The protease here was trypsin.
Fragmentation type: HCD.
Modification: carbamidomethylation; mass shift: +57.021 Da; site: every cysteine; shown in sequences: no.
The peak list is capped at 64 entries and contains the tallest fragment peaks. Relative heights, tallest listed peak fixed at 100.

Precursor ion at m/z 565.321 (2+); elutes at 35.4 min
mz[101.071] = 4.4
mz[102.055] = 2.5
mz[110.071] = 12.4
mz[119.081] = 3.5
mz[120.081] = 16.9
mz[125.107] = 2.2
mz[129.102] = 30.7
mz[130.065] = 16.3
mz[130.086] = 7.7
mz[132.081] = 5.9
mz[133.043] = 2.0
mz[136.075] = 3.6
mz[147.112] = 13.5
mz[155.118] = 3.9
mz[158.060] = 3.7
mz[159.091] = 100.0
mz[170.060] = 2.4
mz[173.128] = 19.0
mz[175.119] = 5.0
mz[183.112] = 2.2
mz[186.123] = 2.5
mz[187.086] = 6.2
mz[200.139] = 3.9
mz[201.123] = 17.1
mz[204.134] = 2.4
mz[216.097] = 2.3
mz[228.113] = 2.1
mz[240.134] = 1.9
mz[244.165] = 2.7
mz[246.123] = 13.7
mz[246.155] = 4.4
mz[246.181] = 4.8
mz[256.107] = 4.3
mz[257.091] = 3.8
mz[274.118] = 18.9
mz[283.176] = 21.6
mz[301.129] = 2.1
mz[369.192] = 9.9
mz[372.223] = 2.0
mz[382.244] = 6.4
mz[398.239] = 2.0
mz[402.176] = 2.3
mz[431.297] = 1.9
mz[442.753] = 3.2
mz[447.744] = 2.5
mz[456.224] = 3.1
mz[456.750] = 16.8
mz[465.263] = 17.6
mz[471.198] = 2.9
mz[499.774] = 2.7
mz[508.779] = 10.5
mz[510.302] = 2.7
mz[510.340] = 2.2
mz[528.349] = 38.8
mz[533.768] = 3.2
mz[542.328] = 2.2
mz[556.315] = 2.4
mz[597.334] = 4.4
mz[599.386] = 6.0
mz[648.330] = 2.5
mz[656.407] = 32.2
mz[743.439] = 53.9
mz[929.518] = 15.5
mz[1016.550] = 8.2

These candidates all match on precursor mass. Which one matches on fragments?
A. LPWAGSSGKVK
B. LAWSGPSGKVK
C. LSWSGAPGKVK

LSWSGAPGKVK, option C. A count of matched b and y ions gives 5 for A, 5 for B and 13 for C.

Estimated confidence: firm
Peak identities: y1-H2O (129.102); y1-NH3 (130.086); y1 (147.112); immonium W (159.091); a2 (173.128); b2-H2O (183.112); internal GK (186.123); b2 (201.123); internal SGA (216.097); internal SW-CO (246.123); y2 (246.181); internal SW-H2O (256.107); internal SW (274.118); internal PGK (283.176); b3-H2O (369.192); y8++ (372.223); internal PGKV (382.244); internal WSGA (402.176); y4 (431.297); b4-H2O (456.224); y9-NH3++ (456.750); y9++ (465.263); y10-H2O++ (499.774); y10++ (508.779); y5 (528.349); p-H2O++ (556.315); y6 (599.386); y7 (656.407); y8 (743.439); y9 (929.518); y10 (1016.550)